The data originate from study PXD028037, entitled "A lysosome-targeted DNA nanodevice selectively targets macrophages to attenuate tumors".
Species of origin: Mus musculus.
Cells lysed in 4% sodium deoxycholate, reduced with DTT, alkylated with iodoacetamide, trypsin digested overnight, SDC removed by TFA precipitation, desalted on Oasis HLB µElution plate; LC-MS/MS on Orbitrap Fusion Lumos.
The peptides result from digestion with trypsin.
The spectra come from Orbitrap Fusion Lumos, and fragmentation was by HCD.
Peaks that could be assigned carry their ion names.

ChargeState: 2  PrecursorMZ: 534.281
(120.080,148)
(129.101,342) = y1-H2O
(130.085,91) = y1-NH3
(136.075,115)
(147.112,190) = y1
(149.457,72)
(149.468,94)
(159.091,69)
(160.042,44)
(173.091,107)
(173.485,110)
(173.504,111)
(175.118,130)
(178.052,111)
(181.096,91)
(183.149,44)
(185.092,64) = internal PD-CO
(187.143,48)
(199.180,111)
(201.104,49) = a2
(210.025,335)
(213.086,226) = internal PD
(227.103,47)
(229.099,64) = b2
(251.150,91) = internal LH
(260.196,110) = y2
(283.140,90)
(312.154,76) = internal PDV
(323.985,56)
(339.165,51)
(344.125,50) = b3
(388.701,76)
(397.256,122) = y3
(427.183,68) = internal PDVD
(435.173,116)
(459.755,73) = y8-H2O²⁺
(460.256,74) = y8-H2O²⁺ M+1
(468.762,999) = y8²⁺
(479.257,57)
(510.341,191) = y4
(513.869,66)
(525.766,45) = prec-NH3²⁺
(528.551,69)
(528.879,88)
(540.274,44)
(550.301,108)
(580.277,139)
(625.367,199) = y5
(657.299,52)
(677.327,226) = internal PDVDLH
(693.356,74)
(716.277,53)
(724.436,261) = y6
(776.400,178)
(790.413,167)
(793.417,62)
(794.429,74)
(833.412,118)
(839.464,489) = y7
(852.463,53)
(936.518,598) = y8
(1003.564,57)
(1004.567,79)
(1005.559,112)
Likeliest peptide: MPDVDLHIK
Estimated confidence: 50%
Lower-ranked matches: MPDVDLHLK, probability 50%
The I/L forms fit the peaks equally well.